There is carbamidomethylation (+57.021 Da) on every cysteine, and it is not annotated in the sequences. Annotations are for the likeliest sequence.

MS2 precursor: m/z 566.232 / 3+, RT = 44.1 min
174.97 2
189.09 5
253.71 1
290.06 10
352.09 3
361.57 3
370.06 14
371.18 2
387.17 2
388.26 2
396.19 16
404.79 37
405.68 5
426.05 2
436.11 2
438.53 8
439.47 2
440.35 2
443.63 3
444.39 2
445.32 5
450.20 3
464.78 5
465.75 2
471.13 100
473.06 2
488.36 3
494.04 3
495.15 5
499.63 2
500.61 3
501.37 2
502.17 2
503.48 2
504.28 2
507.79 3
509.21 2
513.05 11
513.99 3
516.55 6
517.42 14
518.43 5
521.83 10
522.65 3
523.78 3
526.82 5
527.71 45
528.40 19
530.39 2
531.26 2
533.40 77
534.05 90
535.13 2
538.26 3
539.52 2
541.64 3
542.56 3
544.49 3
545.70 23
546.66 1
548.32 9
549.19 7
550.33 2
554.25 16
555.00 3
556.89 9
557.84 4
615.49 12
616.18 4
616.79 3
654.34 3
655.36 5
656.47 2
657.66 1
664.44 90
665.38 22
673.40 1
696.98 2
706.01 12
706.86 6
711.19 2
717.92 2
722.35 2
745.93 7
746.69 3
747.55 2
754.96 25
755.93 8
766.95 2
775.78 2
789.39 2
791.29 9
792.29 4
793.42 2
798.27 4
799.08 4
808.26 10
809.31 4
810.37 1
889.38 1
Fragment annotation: y6 at 654.34; y8 +PG at 808.26; y8^2+ at 404.79; y9^2+ +S[+79.9663] at 488.36; y12^2+ +PVR at 664.44; y13^2+ +T[+79.9663] at 754.96; b2 +TS at 189.09; b3 +T[+79.9663] at 370.06; b6 +PVR at 722.35; y10-H3PO4^2+ at 517.42; y13-H3PO4^2+ at 706.01; y13-H3PO4^3+ at 471.13; b5-H2O at 548.32; b11-H3PO4^2+ at 545.70; b7-H3PO4^2+ or y8-NH3^2+ at 396.19; y12-H3PO4^2+ or y11^2+ at 615.49; b7-H3PO4 or y8-NH3 at 791.29; precursor-H3PO4^3+ at 534.05; b3 iso1 at 371.18; y8 iso1 at 809.31
Sequence: TST[+79.9663]PVRS[+79.9663]PGGSTMMK (prob. 90%)
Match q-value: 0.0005
From protein: Paralemmin-1 (Palm, Q9Z0P4)
Measured neutral mass: 1695.674 Da
Order not fixed by the main ion series: T1-S2, P4-R6, P8-G9, G10-K15

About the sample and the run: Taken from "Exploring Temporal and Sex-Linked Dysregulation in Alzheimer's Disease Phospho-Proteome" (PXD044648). The sample analysed here came from Mus musculus. The sample: material: hippocampus; time: 9 months of age; extract: TiO2-enriched phosphopeptides. The sample was digested using trypsin. The instrument was LTQ Orbitrap Elite, and the fragmentation method was CID. Fragments were measured at unit resolution, so match them within 0.5 m/z.